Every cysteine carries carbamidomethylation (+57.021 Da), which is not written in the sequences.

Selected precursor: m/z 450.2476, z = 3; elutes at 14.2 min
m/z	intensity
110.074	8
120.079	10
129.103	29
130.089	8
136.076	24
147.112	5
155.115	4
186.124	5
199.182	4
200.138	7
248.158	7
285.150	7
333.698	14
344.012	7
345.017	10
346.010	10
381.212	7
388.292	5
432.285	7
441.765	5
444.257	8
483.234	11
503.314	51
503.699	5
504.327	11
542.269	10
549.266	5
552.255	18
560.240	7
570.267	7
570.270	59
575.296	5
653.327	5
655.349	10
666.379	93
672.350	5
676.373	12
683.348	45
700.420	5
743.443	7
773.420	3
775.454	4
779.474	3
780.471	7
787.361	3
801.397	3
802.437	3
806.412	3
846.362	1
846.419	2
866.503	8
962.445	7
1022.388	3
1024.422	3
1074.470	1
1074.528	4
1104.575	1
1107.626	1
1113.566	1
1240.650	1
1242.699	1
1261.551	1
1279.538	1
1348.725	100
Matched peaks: y1 +K at 147.112; y3 +LK at 388.292; y4 +D at 503.314; y5 +Y at 666.379; y5^2 at 333.698; y6 +I at 779.474; y7 +S at 866.503; b3 +RYY at 483.234; b4 +S at 570.267; b5 +I at 683.348; b6 +Y at 846.419; b8 +DL at 1074.528; y1-H2O at 129.103; y1-NH3 at 130.089; b4-H2O at 552.255; a4 at 542.269; prec at 1348.725; imm Y at 136.076
Rank 1: RYYSIYDLKK [0.99]
Mods: none
Chemical formula: C64H97N15O17
Share of listed intensity explained: 60%
Cleavages seen: 7 of 9
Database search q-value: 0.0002
Measured neutral mass: 1347.721 Da

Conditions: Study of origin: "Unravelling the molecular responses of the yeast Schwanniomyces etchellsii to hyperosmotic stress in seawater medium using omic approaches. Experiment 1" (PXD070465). Sample details: organism: Schwanniomyces etchellsii; strain: CECT 11406; material: yeast cells. Digestion enzyme: trypsin. Instrument used: TripleTOF 6600+.